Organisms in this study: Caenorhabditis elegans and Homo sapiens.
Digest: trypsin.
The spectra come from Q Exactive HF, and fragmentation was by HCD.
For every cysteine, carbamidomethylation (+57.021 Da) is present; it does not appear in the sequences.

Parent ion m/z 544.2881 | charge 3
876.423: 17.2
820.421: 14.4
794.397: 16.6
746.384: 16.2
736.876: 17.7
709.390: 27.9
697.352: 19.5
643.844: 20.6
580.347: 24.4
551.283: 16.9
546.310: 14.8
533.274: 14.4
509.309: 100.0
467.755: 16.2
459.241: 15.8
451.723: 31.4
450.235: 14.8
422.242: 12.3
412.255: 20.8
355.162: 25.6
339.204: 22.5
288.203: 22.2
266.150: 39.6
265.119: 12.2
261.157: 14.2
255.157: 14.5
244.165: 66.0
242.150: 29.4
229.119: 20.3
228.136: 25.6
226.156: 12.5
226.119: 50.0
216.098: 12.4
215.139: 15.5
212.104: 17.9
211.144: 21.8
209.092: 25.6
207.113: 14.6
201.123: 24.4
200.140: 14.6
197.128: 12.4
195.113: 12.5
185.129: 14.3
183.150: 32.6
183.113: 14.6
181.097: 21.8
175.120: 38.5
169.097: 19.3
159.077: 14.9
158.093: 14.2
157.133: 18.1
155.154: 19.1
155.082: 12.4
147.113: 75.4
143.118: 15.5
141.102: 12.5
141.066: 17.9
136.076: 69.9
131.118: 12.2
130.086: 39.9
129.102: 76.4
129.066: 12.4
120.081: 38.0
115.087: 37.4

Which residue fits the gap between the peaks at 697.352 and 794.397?
The gap is 97.045, which matches proline (P), residue mass 97.053.

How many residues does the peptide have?
Residue count: 15.

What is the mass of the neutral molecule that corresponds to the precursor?
Take the m/z, subtract 1.00728, multiply what remains by 3, and you get 1629.842 Da.

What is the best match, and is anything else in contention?
EPLQTQPQEAPPAPK - 99%

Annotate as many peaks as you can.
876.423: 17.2 unknown
820.421: 14.4 y8-NH3
794.397: 16.6 b7
746.384: 16.2 unknown
736.876: 17.7 unknown
709.390: 27.9 y7
697.352: 19.5 b6
643.844: 20.6 unknown
580.347: 24.4 y6
551.283: 16.9 b5-H2O
546.310: 14.8 unknown
533.274: 14.4 unknown
509.309: 100.0 y5
467.755: 16.2 y9 2+
459.241: 15.8 y9-NH3 2+
451.723: 31.4 unknown
450.235: 14.8 b4-H2O
422.242: 12.3 unknown
412.255: 20.8 y4
355.162: 25.6 internal PQE
339.204: 22.5 internal PLQ
288.203: 22.2 unknown
266.150: 39.6 internal APP
265.119: 12.2 unknown
261.157: 14.2 unknown
255.157: 14.5 y5 2+
244.165: 66.0 y2
242.150: 29.4 unknown
229.119: 20.3 unknown
228.136: 25.6 unknown
226.156: 12.5 y2-H2O
226.119: 50.0 unknown
216.098: 12.4 unknown
215.139: 15.5 unknown
212.104: 17.9 unknown
211.144: 21.8 unknown
209.092: 25.6 b2-H2O
207.113: 14.6 unknown
201.123: 24.4 unknown
200.140: 14.6 unknown
197.128: 12.4 unknown
195.113: 12.5 unknown
185.129: 14.3 unknown
183.150: 32.6 unknown
183.113: 14.6 unknown
181.097: 21.8 unknown
175.120: 38.5 unknown
169.097: 19.3 unknown
159.077: 14.9 unknown
158.093: 14.2 unknown
157.133: 18.1 unknown
155.154: 19.1 unknown
155.082: 12.4 unknown
147.113: 75.4 y1
143.118: 15.5 unknown
141.102: 12.5 unknown
141.066: 17.9 unknown
136.076: 69.9 unknown
131.118: 12.2 unknown
130.086: 39.9 y1-NH3
129.102: 76.4 y1-H2O
129.066: 12.4 unknown
120.081: 38.0 unknown
115.087: 37.4 unknown

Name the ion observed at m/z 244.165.
The ion observed at m/z 244.165 is y2. It represents the last 2 residues (PK), charge 1+.

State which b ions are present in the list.
b6 and b7.

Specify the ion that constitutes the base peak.
At m/z 509.309 the ion is y5, which denotes the last 5 residues (PPAPK), charge 1+.

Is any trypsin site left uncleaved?
No missed cleavages.